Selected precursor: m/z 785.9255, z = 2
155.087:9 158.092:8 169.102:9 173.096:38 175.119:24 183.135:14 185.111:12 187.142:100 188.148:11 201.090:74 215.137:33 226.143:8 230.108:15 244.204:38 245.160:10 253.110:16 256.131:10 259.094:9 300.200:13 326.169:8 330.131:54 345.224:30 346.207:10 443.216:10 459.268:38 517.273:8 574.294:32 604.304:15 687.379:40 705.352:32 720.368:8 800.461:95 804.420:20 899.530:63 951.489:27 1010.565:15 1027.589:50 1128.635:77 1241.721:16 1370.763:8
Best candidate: AEELTQVLIDNGIR (99%)
Theoretical neutral mass: 1569.8362 Da | Error: +0.1 ppm | Bonds covered: 11 of 13 | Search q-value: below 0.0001 | Protein's organism: Entamoeba histolytica
Assignments:
y1-NH3	158.092
y1	175.119
b2	201.090
internal-EE	259.094
b3	330.131
y3	345.224
b4	443.216
y4	459.268
y5	574.294
y6	687.379
y7	800.461
y8	899.530
y9-NH3	1010.565
y9	1027.589
y10	1128.635
y11	1241.721
y12	1370.763
Further peaks fit a co-eluting peptide: TLSPAVHDLPFTPTAAHFSPKPISNNDIFVTSGDGLR/5 at m/z 784.80, with b2 215.137, y5 517.273, y6 604.304, y7 705.352, y8 804.420, y9 951.489

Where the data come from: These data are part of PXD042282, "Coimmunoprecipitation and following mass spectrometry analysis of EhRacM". Source species: Entamoeba histolytica HM-1:IMSS. Sample conditions: strain: HM-1:IMSS; material: trophozoites; genotype: empty vector (pEhEx-HA mock); treatment: DSP crosslinking; medium: BIS medium; extract: anti-HA co-immunoprecipitation eluate. The sample was digested using trypsin. Mass spectrometer: Orbitrap Fusion Lumos.